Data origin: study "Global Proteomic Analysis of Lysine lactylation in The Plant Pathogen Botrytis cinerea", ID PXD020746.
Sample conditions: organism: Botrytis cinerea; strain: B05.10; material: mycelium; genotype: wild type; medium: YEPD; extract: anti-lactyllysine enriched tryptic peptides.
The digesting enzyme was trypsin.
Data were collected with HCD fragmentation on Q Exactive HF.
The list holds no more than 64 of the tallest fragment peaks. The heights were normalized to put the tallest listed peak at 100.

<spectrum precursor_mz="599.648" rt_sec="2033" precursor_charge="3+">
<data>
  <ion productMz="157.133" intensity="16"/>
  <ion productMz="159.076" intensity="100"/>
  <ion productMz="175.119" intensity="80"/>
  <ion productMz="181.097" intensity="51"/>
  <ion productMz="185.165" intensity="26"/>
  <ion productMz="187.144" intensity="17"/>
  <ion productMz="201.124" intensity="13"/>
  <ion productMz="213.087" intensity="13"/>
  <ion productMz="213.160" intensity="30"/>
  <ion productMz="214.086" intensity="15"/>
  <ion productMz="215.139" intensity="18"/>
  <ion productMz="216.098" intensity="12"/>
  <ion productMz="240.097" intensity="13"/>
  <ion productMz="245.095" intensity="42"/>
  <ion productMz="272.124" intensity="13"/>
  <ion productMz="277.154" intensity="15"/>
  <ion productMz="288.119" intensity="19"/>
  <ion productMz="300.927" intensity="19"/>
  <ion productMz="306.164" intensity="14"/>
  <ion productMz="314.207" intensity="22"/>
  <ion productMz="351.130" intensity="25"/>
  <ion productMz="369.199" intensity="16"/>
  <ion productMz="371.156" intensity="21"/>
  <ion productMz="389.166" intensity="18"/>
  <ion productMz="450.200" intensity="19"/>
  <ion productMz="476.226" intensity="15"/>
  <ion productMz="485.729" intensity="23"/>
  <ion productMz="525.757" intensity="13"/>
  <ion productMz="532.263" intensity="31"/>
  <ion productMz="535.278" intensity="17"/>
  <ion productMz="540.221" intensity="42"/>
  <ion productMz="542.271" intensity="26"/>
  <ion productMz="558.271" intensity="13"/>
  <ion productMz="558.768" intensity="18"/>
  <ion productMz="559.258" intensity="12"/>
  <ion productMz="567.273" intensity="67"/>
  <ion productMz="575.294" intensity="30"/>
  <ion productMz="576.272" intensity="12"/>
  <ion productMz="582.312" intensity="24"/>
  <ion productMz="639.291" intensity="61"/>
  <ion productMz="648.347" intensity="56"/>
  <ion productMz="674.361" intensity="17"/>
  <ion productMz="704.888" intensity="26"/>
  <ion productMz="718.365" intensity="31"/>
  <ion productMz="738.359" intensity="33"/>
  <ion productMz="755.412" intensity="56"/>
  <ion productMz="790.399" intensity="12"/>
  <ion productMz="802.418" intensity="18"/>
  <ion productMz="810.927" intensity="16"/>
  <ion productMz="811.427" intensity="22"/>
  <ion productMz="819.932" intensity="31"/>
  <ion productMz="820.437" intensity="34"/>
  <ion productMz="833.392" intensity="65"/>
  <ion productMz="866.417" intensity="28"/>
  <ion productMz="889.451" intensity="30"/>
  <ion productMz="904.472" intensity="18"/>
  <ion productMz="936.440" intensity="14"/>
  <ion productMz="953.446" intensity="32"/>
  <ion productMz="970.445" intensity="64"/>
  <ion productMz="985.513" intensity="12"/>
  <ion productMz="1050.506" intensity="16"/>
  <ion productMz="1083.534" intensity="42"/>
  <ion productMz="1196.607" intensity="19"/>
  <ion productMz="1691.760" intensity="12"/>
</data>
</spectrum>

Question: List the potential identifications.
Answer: SAETIVILHDSVYGHR
How sure: firm, 99%

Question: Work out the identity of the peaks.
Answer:
159.076 b2
175.119 y1
185.165 internal-IV-CO
187.144 internal-TI-CO
213.160 internal-IV
215.139 internal-TI
288.119 b3
314.207 internal-TIV
369.199 y3
371.156 b4-H2O
389.166 b4
485.729 y8++
532.263 y4
542.271 y9++
648.347 y11++
704.888 y12++
718.365 y6
755.412 y13++
810.927 y14-H2O++
811.427 y14-NH3++
819.932 y14++
820.437 y14++ isotope
833.392 y7
970.445 y8
1083.534 y9
1196.607 y10

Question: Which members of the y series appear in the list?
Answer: y1, y3, y4, y6, y7, y8, y9, y10, y11, y12, y13 and y14.

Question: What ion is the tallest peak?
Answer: That peak, m/z 159.076, is b2: the first 2 residues (SA), charge 1+.